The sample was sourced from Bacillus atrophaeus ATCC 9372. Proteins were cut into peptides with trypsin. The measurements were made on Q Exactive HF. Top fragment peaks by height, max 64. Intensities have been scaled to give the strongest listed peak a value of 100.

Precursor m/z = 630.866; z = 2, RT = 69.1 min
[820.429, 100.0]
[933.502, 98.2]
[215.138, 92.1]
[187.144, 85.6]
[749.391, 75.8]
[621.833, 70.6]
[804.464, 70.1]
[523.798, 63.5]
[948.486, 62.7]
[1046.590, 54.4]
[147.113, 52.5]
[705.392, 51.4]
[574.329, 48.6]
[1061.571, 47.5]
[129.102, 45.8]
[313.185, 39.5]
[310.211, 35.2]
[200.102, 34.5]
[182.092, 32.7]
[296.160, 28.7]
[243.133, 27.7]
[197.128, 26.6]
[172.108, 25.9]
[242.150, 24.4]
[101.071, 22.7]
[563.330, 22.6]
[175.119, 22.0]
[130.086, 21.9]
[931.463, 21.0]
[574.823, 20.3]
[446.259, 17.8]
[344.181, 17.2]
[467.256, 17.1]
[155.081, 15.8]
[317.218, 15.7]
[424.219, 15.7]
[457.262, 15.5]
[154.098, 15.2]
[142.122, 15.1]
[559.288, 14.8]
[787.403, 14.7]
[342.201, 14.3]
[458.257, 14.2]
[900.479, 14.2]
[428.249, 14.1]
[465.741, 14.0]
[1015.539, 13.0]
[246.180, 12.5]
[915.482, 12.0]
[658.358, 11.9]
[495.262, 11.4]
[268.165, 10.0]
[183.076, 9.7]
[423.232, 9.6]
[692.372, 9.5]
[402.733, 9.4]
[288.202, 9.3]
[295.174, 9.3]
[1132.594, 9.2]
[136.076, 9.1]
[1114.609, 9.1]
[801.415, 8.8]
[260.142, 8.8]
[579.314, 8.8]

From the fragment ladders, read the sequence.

The precursor ion (m/z 630.866, charge 2+) has a neutral mass of 1259.717 Da.

y series, C-terminal end first, starting from the mass of water plus a proton (19.018):
y1 147.113: +128.095 = K
y2 246.180: +99.067 = V
y3 317.218: +71.038 = A
y4 446.259: +129.041 = E
y6 705.392: +259.133 = tentatively K + M, order unknown
y7 804.464: +99.072 = V
y8 933.502: +129.038 = E
y9 1046.590: +113.088 = L/I
MH+ - last y ion: 214.13 = tentatively L/I + T, order unknown

b ions: N-terminus first, starting mass one proton (1.007):
b2 215.138: +214.131 = tentatively L/I + T, order unknown
b4 457.262: +242.124 = tentatively E + L/I, or K + N, order unknown
b? 1015.539: +558.277 = unidentified residues
b? 1114.609: +99.070 = V
Spacing between the final b ion and MH+ minus water: 128.11 = K

These steps get as far as [gap 214.131]LEV[gap 259.133]EAVK, leaving the gaps open. Leu and Ile weigh the same, so both are written L.

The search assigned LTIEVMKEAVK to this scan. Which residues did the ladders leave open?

LT weighs 214.132, for the gap of 214.131.
MK weighs 259.135, for the gap of 259.133.
Calculated mass 1259.716 Da; observed 1259.717 Da.

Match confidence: very high
Annotation: 147.113 = y1 +K | 246.180 = y2 +V | 317.218 = y3 +A | 446.259 = y4 +E | 705.392 = y6 +MK | 804.464 = y7 +V | 402.733 = y7(2+) | 933.502 = y8 +E | 467.256 = y8(2+) | 1046.590 = y9 +I | 523.798 = y9(2+) | 574.329 = y10(2+) +T | 215.138 = b2 +LT | 457.262 = b4 +IE | 1015.539 = b9 | 1114.609 = b10 +V | 129.102 = y1-18 | 130.086 = y1-17 | 428.249 = y4-18 | 915.482 = y8-18 | 458.257 = y8-18(2+) | 197.128 = b2-18 | 310.211 = b3-18 | 187.144 = a2 | 243.133 = internal-IE | 260.142 = internal-MK | 342.201 = internal-IEV | 344.181 = internal-TIE
Another precursor seems to contribute: QALQAGEQFIR [z=2] - 175.119 = y1 | 200.102 = b2 | 288.202 = y2 | 313.185 = b3 | 563.330 = y4 | 692.372 = y5 | 749.391 = y6 | 820.429 = y7 | 948.486 = y8 | 1061.571 = y9